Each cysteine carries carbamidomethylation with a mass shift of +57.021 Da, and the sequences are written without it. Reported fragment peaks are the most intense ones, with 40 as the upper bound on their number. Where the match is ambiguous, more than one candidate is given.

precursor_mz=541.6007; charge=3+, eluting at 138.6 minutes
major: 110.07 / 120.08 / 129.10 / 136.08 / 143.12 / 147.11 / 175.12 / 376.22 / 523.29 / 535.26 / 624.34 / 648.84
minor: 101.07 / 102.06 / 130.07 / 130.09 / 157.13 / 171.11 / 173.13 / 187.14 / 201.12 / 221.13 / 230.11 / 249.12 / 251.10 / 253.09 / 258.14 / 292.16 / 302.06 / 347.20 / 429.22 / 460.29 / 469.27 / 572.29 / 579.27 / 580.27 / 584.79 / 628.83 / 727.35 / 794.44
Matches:
- YKVCN(+0.98)YGLTFTQK [99%]
Modified residues: deamidation on N5; Calculated mass: 1621.7810 Da; Bond coverage: 6 of 12; Protein's organism: Homo sapiens; Residues whose order the peaks leave open: Y1-K2, V3-Y6, G7-L8, T11-Q12
Assignments: 147.11 is y1 | 376.22 is y3 | 523.29 is y4 | 624.34 is y5 | 794.44 is y7 | 292.16 is b2 | 129.10 is y1-H2O | 130.09 is y1-NH3 | 258.14 is y2-NH3 | 101.07 is immonium Q | 120.08 is immonium F | 136.08 is immonium Y

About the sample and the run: The sample analysed here came from Homo sapiens. Conditions of this sample: material: ejaculated spermatozoa. Peptides were generated by digestion with trypsin. Note that fragmentation was by HCD.